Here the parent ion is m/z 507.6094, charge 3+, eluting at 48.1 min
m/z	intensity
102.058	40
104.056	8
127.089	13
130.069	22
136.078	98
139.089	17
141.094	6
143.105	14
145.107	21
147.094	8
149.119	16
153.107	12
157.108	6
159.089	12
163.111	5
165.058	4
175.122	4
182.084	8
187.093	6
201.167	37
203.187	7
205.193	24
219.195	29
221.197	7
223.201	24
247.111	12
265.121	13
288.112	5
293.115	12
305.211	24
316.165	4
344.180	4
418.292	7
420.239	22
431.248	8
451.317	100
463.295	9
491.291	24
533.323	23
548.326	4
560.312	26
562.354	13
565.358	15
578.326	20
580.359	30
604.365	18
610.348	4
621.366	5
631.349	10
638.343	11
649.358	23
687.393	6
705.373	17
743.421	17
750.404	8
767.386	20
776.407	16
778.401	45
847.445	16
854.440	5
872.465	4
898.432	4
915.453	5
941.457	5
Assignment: [iTRAQ8plex]-WSAEYEK[iTRAQ8plex]
Estimated probability: 99%
Monoisotopic mass: 1519.8132 Da | Precursor error: -4.5 ppm | Share of listed intensity explained: 36% | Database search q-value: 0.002 | Measured neutral mass: 1519.806 Da
Peaks accounted for: 159.09 is imm(W); 305.21 is intact tag; 344.18 is y6+++; 451.32 is y1; 463.30 is a1; 491.29 is b1; 560.31 is b2-H2O; 562.35 is y2-H2O; 578.33 is b2; 580.36 is y2; 621.37 is a3; 631.35 is b3-H2O; 649.36 is b3; 743.42 is y3; 750.40 is a4; 778.40 is b4; 872.47 is y4; 941.46 is b5

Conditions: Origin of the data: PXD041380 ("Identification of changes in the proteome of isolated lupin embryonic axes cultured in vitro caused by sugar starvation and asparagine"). The study covers Lupinus albus and Lupinus mutabilis. The sample: material: embryonic axes; time: 96 h in vitro culture; medium: Heller medium. Digestion enzyme: trypsin. Recorded on Q Exactive.